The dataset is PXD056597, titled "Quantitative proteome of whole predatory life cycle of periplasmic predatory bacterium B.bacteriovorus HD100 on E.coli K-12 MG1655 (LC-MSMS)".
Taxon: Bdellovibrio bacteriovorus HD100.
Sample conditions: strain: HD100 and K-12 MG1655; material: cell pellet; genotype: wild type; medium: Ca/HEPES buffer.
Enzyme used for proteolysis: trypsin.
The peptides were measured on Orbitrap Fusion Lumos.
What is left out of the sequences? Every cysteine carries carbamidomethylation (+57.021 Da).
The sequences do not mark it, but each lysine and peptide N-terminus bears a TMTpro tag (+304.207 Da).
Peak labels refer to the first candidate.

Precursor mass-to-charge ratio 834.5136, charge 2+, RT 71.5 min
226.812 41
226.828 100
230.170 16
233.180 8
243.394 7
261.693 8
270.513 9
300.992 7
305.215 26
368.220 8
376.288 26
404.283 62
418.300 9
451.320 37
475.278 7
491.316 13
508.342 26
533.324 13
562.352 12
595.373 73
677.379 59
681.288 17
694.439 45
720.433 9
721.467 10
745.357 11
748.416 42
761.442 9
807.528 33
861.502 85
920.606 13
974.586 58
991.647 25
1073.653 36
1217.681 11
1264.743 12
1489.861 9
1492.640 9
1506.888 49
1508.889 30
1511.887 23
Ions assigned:
y1	451.32
y2	508.34
y3	595.37
y4	694.44
y5	807.53
y6	920.61
y7	991.65
y10	1264.74
b1	404.28
b2	491.32
b3	562.35
b4	677.38
b5	748.42
b6	861.50
b7	974.59
b8	1073.65
a1	376.29
cleaved tag	305.22
Candidates, best first:
1. VSADALLVSGK (prob. 0.99)
Mods: only the fixed ones
Share of listed intensity explained: 62%
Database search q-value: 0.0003
Protein match: Adenylate cyclase, putative (cyaB, Q6MRJ8)
Position in protein: 579-589
Species: Bdellovibrio bacteriovorus